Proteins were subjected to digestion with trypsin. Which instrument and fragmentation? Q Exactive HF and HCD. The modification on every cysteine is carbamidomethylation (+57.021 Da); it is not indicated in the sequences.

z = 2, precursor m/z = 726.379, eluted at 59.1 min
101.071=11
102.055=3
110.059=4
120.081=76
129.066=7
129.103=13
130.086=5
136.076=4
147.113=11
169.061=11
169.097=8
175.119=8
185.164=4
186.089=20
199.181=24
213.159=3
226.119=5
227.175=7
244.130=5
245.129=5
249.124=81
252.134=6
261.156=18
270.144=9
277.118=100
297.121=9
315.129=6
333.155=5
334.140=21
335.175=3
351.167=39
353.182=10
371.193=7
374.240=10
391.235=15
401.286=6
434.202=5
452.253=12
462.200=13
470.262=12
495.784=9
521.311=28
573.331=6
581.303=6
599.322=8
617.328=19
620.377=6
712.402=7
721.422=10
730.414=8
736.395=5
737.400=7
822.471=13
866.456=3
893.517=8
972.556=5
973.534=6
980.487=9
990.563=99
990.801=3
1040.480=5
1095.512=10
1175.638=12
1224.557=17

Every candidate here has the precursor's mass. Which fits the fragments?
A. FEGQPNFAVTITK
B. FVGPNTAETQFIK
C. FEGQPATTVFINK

Candidate C.

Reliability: confident
Peak identities: y1+ 147.113, y2+ 261.156, y3+ 374.240, y4+ 521.311, y5+ 620.377, y6+ 721.422, y7+ 822.471, y8+ 893.517, y9+ 990.563, y9++ 495.784, y11+ 1175.638, b2+ 277.118, b3+ 334.140, b4+ 462.200, y1-H2O+ 129.103, y1-NH3+ 130.086, y2-NH3+ 244.130, y9-H2O+ 972.556, y9-NH3+ 973.534, a2+ 249.124, a4+ 434.202, internal PA 169.097, internal GQ 186.089, internal QP 226.119, internal PAT-H2O 252.134, internal PAT 270.144, internal EGQ-H2O 297.121, internal EGQ 315.129, internal PATT 371.193, internal PATTV 470.262, internal PATTVF 617.328, imm. Q 101.071, imm. E 102.055, imm. F 120.081